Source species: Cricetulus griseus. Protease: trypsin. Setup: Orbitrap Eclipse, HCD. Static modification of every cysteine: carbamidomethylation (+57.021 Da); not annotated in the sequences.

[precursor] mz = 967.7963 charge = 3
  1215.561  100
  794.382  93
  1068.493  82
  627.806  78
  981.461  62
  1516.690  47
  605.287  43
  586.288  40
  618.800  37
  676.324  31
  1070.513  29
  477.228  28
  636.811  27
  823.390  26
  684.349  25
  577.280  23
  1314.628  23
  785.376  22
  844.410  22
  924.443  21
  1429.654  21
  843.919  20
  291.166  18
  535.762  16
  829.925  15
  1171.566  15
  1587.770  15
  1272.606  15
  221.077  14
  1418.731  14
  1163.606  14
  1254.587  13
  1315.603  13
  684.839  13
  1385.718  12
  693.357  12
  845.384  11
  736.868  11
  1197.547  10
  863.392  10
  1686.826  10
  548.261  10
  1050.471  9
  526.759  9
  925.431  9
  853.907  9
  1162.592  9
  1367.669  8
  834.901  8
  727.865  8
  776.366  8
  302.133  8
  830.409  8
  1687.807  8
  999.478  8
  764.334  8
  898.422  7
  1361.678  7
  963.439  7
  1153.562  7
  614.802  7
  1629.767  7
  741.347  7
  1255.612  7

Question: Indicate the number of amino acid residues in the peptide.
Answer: It has 31 residues.

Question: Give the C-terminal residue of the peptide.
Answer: K = lysine.

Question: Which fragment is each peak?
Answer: 1215.561 = y13, 794.382 = b17^2, 1068.493 = y12, 627.806 = b14-H2O^2, 981.461 = y11, 1516.690 = y16, 605.287 = y7, 586.288 = b6, 676.324 = y8, 1070.513 = b12, 477.228 = y5, 636.811 = b14^2, 823.390 = y9, 684.349 = b15-H2O^2, 577.280 = b13-H2O^2, 1314.628 = y14, 785.376 = b17-H2O^2, 924.443 = y10, 1429.654 = y15, 843.919 = b18^2, 291.166 = y3, 535.762 = b12^2, 1171.566 = b13, 1587.770 = b17, 1272.606 = b14, 684.839 = b15-NH3^2, 693.357 = b15^2, 736.868 = b16^2, 1197.547 = y13-H2O, 1686.826 = b18, 548.261 = y6, 1050.471 = y12-H2O, 526.759 = b12-H2O^2, 834.901 = b18-H2O^2, 727.865 = b16-H2O^2, 302.133 = internal SDV, 999.478 = b11, 1153.562 = b13-H2O, 1629.767 = y17

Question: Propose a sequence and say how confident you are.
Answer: PASSSRPGASTATTISDVFSGTFAGAGESGK
ID confidence: 99%